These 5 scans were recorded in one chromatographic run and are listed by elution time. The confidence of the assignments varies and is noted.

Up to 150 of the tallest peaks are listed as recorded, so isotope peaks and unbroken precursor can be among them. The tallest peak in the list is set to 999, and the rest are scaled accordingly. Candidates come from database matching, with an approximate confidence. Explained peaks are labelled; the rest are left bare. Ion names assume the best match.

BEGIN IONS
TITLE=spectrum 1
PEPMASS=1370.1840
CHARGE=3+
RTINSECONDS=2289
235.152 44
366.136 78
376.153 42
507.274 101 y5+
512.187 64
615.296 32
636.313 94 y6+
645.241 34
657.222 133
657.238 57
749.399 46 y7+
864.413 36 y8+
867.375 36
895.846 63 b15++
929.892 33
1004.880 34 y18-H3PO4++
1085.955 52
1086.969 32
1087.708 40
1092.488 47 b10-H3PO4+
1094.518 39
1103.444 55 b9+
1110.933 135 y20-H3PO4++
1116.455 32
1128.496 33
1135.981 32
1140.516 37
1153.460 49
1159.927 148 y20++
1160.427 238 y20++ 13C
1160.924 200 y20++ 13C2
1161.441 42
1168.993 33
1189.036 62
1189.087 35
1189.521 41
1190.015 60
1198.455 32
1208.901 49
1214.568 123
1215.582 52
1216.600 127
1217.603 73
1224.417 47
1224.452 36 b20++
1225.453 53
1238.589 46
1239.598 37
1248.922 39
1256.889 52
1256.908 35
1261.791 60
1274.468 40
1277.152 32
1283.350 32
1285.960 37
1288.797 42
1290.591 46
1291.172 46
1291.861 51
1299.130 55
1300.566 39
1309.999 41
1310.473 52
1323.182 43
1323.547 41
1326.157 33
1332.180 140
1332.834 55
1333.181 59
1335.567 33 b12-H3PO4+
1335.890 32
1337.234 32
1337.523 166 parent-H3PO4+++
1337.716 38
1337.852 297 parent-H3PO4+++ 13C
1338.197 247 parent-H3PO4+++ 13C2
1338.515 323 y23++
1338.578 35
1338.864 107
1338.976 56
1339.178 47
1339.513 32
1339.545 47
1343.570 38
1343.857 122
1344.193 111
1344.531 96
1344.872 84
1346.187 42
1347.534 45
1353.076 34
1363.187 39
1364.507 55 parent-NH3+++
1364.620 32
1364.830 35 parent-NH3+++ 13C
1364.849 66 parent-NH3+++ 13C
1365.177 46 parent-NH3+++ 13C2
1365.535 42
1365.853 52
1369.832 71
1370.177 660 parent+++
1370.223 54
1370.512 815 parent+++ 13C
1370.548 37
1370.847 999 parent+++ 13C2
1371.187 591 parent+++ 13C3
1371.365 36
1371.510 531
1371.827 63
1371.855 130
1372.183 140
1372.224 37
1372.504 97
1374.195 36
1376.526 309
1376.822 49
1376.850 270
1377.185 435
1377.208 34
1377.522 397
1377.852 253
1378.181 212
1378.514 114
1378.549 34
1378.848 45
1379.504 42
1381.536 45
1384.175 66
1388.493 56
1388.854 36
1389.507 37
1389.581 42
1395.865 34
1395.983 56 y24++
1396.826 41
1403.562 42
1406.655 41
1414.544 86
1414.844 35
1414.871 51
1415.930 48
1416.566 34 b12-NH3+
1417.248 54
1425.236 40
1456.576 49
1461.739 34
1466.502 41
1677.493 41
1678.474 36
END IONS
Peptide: TINNQHS[Phospho]VESQDNDQPDYDS[Phospho]VAS[Phospho]DEDTDLETTASK
Estimated confidence: 0.25
Not ruled out: T[Phospho]INNQHSVESQDNDQPDYDS[Phospho]VAS[Phospho]DEDTDLETTASK (confidence 0.20); T[Phospho]INNQHSVESQDNDQPDYDSVAS[Phospho]DEDT[Phospho]DLETTASK (confidence 0.10); TINNQHS[Phospho]VESQDNDQPDYDSVAS[Phospho]DEDT[Phospho]DLETTASK (confidence 0.10)
Precursor neutral mass: 4107.530 Da

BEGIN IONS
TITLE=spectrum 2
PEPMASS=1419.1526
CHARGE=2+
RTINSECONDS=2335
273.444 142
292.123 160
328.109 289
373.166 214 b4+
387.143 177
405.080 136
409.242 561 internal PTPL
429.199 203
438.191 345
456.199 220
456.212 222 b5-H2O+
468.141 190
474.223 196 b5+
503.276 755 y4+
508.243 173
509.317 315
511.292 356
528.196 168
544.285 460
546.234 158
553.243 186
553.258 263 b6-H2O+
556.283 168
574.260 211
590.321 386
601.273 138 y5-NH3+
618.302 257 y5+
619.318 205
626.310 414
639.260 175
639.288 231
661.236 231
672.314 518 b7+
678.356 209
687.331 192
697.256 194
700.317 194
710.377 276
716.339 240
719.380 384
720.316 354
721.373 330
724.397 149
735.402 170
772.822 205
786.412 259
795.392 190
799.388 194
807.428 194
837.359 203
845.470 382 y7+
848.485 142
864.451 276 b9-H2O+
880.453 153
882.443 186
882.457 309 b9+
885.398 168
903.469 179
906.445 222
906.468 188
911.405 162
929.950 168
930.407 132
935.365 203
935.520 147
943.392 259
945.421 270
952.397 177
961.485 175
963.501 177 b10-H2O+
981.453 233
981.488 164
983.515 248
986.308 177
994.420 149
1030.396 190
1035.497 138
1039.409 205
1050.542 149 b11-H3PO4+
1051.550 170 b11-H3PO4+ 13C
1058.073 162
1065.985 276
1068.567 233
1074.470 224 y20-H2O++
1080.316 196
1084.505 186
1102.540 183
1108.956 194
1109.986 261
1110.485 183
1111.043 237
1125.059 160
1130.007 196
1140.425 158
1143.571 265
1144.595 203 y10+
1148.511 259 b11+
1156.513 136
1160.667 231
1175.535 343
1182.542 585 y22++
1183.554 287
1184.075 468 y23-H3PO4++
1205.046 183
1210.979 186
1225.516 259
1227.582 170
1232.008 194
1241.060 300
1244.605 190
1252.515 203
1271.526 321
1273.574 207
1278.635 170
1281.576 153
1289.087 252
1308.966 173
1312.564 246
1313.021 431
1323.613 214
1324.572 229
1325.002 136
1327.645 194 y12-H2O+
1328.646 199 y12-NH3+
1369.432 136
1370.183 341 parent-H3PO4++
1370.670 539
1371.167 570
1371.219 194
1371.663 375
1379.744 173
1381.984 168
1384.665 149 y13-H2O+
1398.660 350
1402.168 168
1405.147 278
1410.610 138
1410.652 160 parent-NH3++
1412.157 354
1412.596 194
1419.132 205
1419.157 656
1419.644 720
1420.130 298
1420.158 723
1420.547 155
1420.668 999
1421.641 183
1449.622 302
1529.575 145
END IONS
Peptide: PSSTTPTPLVS[Phospho]ETGGNSPSDKVDNELK
Estimated confidence: 0.40
Not ruled out: PSSTTPTPLVSETGGNS[Phospho]PSDKVDNELK (confidence 0.25); PSSTTPTPLVSETGGNSPS[Phospho]DKVDNELK (confidence 0.20)
Source protein: Glutamine and serine-rich protein 1 (QSER1, Q2KHR3); Residues: 1195-1221; Precursor neutral mass: 2836.291 Da

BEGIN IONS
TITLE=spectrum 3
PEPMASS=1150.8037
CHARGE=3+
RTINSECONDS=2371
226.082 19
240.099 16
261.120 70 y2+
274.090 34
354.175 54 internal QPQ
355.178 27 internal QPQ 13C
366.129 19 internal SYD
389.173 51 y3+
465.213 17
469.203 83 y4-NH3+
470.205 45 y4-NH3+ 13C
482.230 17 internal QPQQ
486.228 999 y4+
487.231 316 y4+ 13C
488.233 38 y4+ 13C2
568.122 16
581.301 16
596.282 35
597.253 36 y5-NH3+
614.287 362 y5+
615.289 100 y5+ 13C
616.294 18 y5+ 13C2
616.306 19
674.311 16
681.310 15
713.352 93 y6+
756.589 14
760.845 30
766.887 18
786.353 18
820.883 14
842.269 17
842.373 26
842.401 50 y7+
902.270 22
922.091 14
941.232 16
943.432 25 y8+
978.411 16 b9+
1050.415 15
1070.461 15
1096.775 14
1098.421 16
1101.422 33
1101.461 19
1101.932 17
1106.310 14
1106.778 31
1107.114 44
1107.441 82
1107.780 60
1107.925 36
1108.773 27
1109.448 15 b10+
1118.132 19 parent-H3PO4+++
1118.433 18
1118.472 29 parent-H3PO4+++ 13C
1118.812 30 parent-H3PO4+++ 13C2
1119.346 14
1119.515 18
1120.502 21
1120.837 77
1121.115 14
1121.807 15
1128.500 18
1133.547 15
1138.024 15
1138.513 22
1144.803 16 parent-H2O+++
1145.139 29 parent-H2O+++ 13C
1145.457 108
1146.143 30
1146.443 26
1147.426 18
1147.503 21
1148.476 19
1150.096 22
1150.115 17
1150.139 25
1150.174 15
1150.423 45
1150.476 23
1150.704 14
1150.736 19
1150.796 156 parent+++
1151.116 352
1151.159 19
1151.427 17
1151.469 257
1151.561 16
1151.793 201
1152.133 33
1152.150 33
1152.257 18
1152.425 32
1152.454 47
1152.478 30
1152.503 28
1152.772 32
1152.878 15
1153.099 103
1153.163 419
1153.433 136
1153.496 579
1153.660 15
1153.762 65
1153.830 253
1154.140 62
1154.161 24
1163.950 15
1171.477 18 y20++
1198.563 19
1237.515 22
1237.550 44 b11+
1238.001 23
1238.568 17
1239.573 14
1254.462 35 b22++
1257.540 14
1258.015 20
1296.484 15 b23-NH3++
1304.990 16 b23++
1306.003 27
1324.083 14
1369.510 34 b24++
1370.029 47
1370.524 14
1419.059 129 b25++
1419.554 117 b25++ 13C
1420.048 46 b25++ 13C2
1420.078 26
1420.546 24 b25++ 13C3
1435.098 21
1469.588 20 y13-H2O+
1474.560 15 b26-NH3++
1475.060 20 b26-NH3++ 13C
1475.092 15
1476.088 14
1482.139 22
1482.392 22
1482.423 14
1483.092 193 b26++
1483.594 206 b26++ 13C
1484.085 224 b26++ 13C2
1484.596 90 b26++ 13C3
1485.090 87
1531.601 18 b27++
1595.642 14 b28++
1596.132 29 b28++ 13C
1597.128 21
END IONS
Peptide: YGTELNQGDMKPPSYDS[Phospho]DEGNETEVQPQQN
Estimated confidence: 0.30
Not ruled out: YGTELNQGDMKPPSY[Phospho]DSDEGNETEVQPQQN (confidence 0.25); YGTELNQGDMKPPS[Phospho]YDSDEGNETEVQPQQN (confidence 0.25); YGTELNQGDMKPPSYDSDEGNET[Phospho]EVQPQQN (confidence 0.10)
Source protein: Striatin (STRN, O43815); Residues: 121-150; Precursor neutral mass: 3449.389 Da

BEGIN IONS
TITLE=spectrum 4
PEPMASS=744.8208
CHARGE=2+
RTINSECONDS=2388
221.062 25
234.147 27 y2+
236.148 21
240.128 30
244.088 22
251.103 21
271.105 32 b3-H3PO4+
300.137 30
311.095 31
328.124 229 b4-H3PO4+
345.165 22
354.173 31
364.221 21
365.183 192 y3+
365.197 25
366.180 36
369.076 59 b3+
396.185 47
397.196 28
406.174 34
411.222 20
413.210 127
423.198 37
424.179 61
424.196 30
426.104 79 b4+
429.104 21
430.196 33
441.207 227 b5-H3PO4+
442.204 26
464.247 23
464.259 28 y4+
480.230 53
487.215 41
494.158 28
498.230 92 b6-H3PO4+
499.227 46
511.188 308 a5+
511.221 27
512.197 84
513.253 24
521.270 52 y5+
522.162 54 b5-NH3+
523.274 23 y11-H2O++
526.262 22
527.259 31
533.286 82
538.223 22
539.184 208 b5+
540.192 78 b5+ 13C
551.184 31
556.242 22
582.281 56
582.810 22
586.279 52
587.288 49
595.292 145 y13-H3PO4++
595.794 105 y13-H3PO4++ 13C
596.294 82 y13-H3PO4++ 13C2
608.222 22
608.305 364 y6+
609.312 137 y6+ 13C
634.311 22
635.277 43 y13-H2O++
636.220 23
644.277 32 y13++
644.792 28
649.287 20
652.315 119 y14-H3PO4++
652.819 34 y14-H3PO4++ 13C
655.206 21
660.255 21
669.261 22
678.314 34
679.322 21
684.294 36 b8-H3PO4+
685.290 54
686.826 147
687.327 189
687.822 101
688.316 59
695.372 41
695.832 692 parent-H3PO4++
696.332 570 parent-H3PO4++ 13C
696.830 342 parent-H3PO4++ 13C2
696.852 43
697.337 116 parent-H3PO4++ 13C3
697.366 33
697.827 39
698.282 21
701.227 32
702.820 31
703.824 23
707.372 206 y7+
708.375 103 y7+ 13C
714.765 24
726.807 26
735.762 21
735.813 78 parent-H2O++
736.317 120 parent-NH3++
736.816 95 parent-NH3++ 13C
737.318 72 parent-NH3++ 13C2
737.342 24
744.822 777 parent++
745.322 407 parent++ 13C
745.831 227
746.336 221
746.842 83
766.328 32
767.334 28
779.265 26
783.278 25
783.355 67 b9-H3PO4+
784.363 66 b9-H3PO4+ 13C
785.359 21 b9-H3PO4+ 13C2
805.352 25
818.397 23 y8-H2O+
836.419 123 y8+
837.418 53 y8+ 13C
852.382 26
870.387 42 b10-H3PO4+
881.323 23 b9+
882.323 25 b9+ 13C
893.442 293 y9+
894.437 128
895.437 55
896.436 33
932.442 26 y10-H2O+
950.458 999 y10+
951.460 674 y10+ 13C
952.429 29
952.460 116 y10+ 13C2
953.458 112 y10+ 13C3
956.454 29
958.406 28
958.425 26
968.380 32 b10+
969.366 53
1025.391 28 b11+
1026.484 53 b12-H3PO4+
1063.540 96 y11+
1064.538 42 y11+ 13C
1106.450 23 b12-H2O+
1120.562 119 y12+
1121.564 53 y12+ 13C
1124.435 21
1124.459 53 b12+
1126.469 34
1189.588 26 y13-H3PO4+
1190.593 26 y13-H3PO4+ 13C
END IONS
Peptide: SNS[Phospho]GLGGEVSGVMSK
Estimated confidence: 0.95
Not ruled out: S[Phospho]NSGLGGEVSGVMSK (confidence 0.05)
Modifications: phosphorylation on S3; Chemical formula: C56H98N17O26PS; Source protein: LIM domain-containing protein 1 (LIMD1, Q9UGP4); Residues: 314-328; Precursor neutral mass: 1487.627 Da; Order not fixed by the main ion series: S1-N2, S14-K15

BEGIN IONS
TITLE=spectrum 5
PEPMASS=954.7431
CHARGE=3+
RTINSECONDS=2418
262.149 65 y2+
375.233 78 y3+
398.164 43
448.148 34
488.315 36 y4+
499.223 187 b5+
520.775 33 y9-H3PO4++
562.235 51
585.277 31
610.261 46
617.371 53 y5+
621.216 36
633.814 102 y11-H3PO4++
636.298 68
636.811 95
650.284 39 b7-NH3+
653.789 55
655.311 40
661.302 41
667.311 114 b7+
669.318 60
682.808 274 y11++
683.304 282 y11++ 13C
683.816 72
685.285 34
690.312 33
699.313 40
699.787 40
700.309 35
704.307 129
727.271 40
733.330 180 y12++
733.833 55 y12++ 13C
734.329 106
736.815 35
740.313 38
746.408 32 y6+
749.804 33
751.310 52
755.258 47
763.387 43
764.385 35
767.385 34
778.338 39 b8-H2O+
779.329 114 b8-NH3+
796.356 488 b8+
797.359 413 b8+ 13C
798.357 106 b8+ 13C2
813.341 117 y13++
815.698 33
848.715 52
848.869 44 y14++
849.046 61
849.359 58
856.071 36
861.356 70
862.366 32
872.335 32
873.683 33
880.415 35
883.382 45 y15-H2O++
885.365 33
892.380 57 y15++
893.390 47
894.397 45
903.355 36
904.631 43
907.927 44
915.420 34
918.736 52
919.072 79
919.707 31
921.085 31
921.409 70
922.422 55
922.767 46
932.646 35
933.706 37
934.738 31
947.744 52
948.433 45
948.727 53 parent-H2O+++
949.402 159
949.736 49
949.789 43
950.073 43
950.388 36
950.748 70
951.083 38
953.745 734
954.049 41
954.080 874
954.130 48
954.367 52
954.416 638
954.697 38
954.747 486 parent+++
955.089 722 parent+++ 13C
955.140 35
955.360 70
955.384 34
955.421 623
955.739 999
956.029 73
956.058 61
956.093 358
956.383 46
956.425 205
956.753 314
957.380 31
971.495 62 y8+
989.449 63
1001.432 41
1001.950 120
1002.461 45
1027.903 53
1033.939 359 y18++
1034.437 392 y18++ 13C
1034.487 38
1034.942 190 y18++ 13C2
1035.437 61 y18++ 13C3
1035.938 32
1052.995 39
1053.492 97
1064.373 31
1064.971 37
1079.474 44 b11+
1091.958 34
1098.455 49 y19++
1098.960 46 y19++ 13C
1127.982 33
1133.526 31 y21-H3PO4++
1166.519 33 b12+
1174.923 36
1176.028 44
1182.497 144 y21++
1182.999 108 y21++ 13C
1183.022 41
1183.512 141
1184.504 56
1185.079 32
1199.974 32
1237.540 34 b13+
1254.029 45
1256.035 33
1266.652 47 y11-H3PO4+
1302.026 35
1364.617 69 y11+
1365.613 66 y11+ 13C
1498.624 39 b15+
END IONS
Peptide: AGQNQPAEPDASAC[Carbamidomethyl]TPES[Phospho]PQEELLSR
Estimated confidence: 0.99
Modifications: carbamidomethylation on C14 and phosphorylation on S18; Chemical formula: C113H181N34O49PS; Source protein: Junctional cadherin 5-associated protein (JCAD, Q9P266); Residues: 1106-1131; Precursor neutral mass: 2861.207 Da; Order not fixed by the main ion series: A1-Q5, P6-A7, P9-A11, P16-S18, P19-Q20, S25-R26

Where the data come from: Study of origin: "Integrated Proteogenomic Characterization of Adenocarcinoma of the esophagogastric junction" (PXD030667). The specimen is from Homo sapiens. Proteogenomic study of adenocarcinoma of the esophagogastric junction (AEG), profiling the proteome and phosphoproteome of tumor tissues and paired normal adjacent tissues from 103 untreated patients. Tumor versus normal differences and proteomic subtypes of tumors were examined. Tissue ground in liquid nitrogen, Triton X-100 lysis, TCA precipitation, trypsin digestion; IMAC phosphopeptide enrichment for phosphoproteome; nanoElute nanoLC on 25 cm C18 column, timsTOF Pro in PASEF mode. Protease: trypsin.